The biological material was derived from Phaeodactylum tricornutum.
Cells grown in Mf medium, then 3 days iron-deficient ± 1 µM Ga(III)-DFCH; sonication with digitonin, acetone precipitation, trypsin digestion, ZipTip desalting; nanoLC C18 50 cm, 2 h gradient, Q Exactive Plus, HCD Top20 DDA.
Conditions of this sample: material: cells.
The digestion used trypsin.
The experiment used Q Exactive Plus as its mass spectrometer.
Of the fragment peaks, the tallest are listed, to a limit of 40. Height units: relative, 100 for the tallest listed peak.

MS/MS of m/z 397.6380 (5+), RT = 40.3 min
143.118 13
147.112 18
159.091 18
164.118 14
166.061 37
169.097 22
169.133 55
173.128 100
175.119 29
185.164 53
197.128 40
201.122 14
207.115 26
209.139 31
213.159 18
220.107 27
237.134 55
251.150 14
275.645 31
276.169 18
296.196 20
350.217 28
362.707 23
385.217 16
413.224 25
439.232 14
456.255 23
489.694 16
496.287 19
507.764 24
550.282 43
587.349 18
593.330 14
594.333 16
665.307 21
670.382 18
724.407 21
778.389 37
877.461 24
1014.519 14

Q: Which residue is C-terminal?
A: R = arginine.

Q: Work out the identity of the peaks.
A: y1 = 175.119, y2 = 276.169, y3 = 413.224, y3++ = 207.115, y4 = 550.282, y4++ = 275.645, y5 = 665.307, y6 = 778.389, y7 = 877.461, y7++ = 439.232, y8 = 1014.519, y8++ = 507.764, y11++ = 670.382, b2 = 213.159, a2 = 185.164, internal PVV = 296.196, internal IVH = 350.217

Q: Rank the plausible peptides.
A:
1. VIVHPVVLLHVLDHHTR | 0.99

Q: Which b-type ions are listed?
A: b2.

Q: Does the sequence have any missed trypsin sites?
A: None present.

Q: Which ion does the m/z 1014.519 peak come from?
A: Ion: y8. m/z: 1014.519. Corresponds to the last 8 residues (HVLDHHTR), charge 1+.

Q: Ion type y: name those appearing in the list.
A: y1, y2, y3, y4, y5, y6, y7, y8 and y11.